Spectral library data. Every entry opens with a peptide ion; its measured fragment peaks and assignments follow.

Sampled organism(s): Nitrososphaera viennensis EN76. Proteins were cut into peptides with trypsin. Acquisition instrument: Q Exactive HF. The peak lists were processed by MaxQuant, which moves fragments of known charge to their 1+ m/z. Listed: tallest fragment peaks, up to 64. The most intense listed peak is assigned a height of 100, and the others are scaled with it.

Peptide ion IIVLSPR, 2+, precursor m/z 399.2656
BEGIN PEAKS
86.097: 100 imm. L/I
482.308: 94
571.355: 44 y5
199.180: 29 a2
185.092: 18 internal SP
203.102: 17
595.391: 17
255.145: 15 y2-NH3
272.171: 14 y2
472.287: 12 y4
227.175: 12 b2
175.108: 11
241.658: 11
298.176: 8 internal LSP
130.086: 7
72.081: 6 imm. V
185.165: 6 internal IV-CO
175.119: 5 y1
684.439: 5 y6
359.203: 5 y3
226.155: 4
84.081: 3
157.097: 3 internal SP-CO
587.351: 3
74.060: 3
183.149: 3
70.066: 3 imm. P
215.139: 3
385.255: 3
573.331: 3
211.144: 3
557.376: 2
458.307: 2
69.070: 2
342.176: 2 y3-NH3
213.159: 2 internal IV
305.893: 2
359.239: 2
187.144: 2
129.102: 2
129.055: 2
212.139: 1
141.066: 1
197.128: 1
696.437: 1
147.113: 1
254.149: 1
326.244: 1 b3
159.076: 1
270.181: 1
147.065: 1
302.949: 1
287.882: 1
END PEAKS
Confidence: 99%